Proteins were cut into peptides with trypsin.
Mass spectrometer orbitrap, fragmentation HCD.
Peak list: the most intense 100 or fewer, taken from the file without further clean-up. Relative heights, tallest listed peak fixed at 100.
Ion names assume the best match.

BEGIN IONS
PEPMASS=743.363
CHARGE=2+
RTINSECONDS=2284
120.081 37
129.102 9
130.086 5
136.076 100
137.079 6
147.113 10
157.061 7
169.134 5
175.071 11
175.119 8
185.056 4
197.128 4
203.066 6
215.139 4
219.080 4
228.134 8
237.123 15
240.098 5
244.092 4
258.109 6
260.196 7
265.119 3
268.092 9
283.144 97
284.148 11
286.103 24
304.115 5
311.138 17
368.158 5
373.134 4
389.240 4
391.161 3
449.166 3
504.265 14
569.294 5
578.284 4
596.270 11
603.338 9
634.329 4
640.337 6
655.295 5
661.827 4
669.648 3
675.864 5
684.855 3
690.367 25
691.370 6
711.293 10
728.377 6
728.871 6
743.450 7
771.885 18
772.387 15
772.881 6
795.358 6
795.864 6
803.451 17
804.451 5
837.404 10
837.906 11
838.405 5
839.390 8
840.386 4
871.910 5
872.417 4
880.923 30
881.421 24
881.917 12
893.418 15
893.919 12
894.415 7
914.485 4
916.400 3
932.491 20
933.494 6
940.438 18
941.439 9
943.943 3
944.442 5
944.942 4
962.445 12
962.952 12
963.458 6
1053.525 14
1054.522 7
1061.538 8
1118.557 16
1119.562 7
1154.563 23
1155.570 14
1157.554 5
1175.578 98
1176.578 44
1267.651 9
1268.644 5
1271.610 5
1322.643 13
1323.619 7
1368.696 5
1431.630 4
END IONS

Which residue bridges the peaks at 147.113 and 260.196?
Gap of 113.083 observed, consistent with residue mass 113.084 for leucine or isoleucine (L/I).

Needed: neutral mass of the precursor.
1484.711 Da, where the mass equals 2 times (m/z − 1.00728).

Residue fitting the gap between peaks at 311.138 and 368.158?
For a gap of 57.020, the match is glycine (G), with residue mass 57.021.

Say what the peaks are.
136.076 [imm(Y)], 1175.578 [y11], 283.144 [a2], 1176.578 [y11 M+1], 120.081 [imm(F)], 690.367 [y6], 932.491 [y8], 311.138 [b2], 803.451 [y7], 1118.557 [y10], 504.265 [y4], 1322.643 [y12], 284.148 [a2 M+1], 147.113 [y1], 129.102 [y1-H2O], 603.338 [y5], 1061.538 [y9], 260.196 [y2], 1119.562 [y10 M+1], 933.494 [y8 M+1], 691.370 [y6 M+1], 137.079 [imm(Y) M+1], 368.158 [b3], 804.451 [y7 M+1], 1157.554 [y11-H2O], 130.086 [y1-NH3], 373.134 [internal GGEE], 389.240 [y3], 661.827 [y12++], 914.485 [y8-H2O], 244.092 [internal GGE], 391.161 [internal FGGE]

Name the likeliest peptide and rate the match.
{"YFGGEELSVDEIK": "near certain"}

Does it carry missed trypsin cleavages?
No, none.